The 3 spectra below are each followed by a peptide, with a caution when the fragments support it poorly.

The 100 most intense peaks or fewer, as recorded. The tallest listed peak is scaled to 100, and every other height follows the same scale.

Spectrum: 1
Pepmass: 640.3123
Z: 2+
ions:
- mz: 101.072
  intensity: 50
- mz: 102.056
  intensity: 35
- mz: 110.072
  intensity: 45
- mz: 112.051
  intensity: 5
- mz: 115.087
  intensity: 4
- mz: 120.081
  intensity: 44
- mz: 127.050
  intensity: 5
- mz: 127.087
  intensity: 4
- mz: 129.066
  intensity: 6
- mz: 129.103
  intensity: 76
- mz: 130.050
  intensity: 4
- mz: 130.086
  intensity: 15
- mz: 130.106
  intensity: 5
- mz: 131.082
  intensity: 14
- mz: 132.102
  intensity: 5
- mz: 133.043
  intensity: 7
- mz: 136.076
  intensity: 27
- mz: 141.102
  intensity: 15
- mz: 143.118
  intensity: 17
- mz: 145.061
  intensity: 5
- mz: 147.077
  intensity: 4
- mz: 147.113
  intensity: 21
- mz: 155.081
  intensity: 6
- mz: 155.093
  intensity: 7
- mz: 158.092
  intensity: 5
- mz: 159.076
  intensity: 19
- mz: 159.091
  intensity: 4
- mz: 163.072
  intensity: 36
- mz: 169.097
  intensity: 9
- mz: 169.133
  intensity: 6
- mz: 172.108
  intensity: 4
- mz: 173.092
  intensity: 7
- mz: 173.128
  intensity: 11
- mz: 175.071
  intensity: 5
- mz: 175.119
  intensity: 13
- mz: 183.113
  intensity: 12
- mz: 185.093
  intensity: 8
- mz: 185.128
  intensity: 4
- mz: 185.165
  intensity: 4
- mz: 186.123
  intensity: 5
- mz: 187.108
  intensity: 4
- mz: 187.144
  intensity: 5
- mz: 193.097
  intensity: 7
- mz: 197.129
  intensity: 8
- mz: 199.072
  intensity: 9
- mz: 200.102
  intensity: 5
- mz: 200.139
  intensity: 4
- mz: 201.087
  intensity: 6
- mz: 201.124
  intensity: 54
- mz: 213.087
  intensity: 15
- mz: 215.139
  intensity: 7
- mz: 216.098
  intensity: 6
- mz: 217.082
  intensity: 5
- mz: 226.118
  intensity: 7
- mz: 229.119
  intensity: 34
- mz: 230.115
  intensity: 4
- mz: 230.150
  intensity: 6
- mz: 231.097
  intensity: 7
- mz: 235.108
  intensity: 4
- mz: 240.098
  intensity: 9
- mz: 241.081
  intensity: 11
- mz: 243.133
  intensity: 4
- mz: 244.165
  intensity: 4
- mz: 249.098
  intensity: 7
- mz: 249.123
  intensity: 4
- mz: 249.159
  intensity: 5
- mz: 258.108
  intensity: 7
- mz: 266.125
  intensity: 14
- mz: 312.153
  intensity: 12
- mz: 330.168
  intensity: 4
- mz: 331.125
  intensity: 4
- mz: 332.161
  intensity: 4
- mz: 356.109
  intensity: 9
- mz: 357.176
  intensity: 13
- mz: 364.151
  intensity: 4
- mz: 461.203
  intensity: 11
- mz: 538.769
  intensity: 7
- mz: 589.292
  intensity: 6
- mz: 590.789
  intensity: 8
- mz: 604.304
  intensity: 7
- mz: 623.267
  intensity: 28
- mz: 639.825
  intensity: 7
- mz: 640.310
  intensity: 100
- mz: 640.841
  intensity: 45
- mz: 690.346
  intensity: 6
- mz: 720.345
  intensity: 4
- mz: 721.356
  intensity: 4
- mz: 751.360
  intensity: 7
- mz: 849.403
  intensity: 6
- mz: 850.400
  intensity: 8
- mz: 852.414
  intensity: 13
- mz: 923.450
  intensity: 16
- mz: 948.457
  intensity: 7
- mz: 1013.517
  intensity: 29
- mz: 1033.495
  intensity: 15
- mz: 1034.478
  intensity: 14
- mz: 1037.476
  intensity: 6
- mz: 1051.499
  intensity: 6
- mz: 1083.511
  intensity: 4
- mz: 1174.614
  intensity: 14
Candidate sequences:
  VEQATKPSFESG (0.99)
Peak annotations: [(163.072, "y2"), (623.267, "y6"), (751.360, "y7"), (852.414, "y8"), (923.450, "y9"), (1051.499, "y10"), (590.789, "y11²⁺"), (229.119, "b2"), (357.176, "b3"), (145.061, "y2-H2O"), (1033.495, "y10-H2O"), (1034.478, "y10-NH3"), (201.124, "a2"), (640.310, "precursor²⁺"), (332.161, "int(PSF)"), (364.151, "int(SFE)"), (461.203, "int(PSFE)"), (101.072, "imm Q"), (102.056, "imm E"), (120.081, "imm F")]

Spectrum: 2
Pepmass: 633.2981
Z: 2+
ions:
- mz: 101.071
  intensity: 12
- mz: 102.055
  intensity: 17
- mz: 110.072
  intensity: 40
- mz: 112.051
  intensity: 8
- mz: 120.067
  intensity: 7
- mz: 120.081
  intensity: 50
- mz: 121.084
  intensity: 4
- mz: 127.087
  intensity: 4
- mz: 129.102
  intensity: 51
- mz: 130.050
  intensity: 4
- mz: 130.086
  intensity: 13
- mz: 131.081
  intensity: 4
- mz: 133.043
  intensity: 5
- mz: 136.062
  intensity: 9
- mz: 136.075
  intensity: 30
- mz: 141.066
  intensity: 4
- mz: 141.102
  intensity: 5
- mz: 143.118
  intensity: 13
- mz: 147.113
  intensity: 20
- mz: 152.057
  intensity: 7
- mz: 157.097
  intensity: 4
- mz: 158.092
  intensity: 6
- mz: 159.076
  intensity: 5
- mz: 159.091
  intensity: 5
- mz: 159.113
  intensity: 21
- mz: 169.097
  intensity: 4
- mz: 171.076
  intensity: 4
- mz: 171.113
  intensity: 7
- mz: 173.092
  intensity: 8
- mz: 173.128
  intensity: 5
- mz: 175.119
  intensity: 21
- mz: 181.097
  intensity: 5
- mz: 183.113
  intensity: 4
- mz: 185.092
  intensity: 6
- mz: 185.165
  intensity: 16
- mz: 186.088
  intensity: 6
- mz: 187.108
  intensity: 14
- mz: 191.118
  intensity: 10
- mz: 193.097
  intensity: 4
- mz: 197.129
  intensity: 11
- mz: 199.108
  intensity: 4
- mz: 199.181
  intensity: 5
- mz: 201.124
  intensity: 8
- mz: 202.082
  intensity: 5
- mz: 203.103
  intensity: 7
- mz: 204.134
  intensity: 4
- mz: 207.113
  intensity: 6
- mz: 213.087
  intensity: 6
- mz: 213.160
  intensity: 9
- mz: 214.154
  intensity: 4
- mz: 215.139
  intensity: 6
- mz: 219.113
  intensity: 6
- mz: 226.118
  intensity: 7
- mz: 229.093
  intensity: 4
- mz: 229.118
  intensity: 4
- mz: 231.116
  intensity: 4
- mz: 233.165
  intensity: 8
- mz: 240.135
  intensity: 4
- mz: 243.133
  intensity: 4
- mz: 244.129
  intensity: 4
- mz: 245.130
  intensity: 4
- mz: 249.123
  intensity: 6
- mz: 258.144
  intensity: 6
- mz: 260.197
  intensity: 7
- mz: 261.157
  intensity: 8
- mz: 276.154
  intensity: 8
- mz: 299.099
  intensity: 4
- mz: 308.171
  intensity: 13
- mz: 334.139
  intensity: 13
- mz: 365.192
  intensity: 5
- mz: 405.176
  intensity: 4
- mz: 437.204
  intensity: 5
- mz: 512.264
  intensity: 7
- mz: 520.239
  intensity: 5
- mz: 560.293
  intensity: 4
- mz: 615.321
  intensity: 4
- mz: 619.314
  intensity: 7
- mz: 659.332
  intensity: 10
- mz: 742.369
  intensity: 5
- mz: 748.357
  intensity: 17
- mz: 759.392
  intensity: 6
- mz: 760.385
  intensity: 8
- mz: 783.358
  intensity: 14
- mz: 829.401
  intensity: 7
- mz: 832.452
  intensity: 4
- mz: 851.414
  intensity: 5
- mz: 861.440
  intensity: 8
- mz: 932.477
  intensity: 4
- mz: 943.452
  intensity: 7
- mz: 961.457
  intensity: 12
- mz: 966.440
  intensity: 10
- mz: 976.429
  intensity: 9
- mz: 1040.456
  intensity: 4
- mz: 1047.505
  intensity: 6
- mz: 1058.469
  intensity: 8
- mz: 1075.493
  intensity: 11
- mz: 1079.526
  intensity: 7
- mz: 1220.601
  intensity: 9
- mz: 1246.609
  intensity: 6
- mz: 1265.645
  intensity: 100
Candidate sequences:
  AVHGFFTSNNAT (0.99)
Peak annotations: [(120.067, "y1"), (171.113, "b2"), (308.171, "b3"), (365.192, "b4"), (512.264, "b5"), (659.332, "b6"), (760.385, "b7"), (961.457, "b9"), (1075.493, "b10"), (102.055, "y1-H2O"), (173.092, "y2-H2O"), (742.369, "b7-H2O"), (829.401, "b8-H2O"), (943.452, "b9-H2O"), (1058.469, "b10-NH3"), (143.118, "a2"), (1047.505, "a10"), (110.072, "imm H"), (120.081, "imm F"), (121.084, "imm F+i")]

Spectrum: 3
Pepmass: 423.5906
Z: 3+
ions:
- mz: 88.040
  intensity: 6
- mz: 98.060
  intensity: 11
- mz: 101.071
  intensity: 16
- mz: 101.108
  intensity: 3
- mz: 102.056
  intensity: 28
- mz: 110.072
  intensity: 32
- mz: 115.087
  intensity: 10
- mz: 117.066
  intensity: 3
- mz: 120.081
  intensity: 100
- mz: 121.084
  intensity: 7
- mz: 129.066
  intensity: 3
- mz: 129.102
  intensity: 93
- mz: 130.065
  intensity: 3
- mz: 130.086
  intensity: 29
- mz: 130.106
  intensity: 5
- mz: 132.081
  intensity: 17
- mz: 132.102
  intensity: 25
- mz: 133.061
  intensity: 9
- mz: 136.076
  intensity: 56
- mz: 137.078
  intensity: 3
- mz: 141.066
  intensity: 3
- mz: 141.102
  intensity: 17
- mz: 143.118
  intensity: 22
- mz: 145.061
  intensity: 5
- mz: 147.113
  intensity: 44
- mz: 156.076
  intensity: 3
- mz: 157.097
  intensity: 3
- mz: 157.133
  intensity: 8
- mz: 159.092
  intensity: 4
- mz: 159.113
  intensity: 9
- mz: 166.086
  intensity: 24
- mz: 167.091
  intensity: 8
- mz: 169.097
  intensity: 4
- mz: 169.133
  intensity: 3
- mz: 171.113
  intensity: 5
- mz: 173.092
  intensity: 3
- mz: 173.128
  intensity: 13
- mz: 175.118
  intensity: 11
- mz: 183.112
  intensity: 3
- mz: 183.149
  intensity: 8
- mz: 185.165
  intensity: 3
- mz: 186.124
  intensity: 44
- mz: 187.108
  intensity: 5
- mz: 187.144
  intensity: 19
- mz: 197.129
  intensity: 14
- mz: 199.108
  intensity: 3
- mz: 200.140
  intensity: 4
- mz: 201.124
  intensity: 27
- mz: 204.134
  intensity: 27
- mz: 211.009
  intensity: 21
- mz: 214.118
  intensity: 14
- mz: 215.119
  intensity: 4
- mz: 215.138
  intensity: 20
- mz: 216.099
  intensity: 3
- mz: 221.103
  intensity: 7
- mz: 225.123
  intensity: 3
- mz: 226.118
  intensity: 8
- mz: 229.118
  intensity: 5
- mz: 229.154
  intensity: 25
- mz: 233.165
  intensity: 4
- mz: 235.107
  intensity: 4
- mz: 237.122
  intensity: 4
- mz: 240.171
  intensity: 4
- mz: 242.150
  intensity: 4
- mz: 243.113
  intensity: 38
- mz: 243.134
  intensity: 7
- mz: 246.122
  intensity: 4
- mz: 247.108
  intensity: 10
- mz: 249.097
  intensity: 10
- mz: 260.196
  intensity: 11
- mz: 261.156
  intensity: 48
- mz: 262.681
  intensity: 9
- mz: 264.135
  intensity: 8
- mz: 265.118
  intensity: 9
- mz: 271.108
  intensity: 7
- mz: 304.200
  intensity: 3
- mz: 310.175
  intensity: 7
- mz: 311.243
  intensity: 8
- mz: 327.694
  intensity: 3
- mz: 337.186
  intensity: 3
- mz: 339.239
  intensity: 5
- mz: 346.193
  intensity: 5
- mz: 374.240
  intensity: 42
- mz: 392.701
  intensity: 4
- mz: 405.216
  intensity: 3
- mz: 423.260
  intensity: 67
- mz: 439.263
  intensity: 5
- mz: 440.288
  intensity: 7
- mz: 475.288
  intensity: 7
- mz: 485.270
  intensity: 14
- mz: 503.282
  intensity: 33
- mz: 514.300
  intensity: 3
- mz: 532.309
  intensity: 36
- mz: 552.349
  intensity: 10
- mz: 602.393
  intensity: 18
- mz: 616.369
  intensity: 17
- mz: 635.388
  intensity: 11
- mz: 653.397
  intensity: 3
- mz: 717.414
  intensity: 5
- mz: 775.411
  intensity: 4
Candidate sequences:
  [Carbamidomethyl]-GVKPITLELGGK (0.70)
  something unlisted (0.30)
Peak annotations: [(147.113, "y1"), (204.134, "y2"), (261.156, "y3"), (374.240, "y4"), (503.282, "y5"), (616.369, "y6"), (717.414, "y7"), (214.118, "b2"), (439.263, "b4"), (552.349, "b5"), (653.397, "b6"), (129.102, "y1-H2O"), (130.086, "y1-NH3"), (187.108, "y2-NH3"), (485.270, "y5-H2O"), (635.388, "b6-H2O"), (186.124, "a2"), (339.239, "int(KPI)"), (440.288, "int(KPIT)"), (101.108, "imm K"), (102.056, "imm E"), (130.106, "y1-H2O+i")]

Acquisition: The sample derives from Mus musculus. Proteolysis: trypsin. MS instrument: timsTOF. These are deconvoluted peaks, so an ion of higher charge, the precursor included, can appear at its 1+ m/z.